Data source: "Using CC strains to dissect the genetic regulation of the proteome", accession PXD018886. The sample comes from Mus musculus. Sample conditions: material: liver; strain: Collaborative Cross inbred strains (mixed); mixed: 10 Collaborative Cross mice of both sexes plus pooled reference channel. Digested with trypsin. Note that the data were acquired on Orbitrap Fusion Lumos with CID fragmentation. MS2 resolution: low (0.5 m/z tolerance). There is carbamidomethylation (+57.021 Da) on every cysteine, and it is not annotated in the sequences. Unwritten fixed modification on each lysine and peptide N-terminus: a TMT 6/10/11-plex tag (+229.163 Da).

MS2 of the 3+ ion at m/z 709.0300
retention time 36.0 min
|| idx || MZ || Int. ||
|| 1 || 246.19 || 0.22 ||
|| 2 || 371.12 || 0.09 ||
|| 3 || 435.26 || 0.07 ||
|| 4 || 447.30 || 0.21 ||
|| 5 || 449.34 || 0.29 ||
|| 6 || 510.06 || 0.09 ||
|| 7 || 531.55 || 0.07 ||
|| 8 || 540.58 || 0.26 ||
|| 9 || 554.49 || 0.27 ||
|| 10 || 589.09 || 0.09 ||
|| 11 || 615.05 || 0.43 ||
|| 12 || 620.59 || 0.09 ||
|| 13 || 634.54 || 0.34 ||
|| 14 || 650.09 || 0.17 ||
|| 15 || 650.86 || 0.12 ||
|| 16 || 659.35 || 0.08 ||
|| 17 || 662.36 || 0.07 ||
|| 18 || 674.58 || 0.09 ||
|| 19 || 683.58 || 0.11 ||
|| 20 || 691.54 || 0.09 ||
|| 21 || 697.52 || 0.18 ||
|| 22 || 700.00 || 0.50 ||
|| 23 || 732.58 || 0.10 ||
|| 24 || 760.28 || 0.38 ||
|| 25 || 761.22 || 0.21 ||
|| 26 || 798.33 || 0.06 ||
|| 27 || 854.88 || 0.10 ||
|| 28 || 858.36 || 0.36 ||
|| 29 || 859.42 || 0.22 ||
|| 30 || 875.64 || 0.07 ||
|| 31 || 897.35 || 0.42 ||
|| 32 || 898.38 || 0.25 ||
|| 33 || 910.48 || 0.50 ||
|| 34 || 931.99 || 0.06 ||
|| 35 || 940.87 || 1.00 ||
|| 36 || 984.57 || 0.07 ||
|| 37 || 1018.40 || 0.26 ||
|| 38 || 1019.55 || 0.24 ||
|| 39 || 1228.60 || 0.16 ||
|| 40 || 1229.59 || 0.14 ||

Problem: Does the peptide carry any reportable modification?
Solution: No, nothing to report.

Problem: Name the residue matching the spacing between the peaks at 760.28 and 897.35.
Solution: A residue mass of 137.06, that of histidine (H), matches the observed gap of 137.07.

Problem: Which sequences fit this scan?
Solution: TVSGADHPICPVMLGDAR
ID confidence: high

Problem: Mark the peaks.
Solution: 246.19 = y2, 449.34 = b7++, 510.06 = y9++, 554.49 = b9++, 615.05 = y11++, 634.54 = b10++, 662.36 = y6, 683.58 = y12++, 732.58 = b12++, 760.28 = b6, 798.33 = b13++, 854.88 = b14++, 858.36 = y8, 859.42 = y8 isotope, 897.35 = b7, 898.38 = b7 isotope, 940.87 = b16++, 1018.40 = y9, 1228.60 = y11, 1229.59 = y11 isotope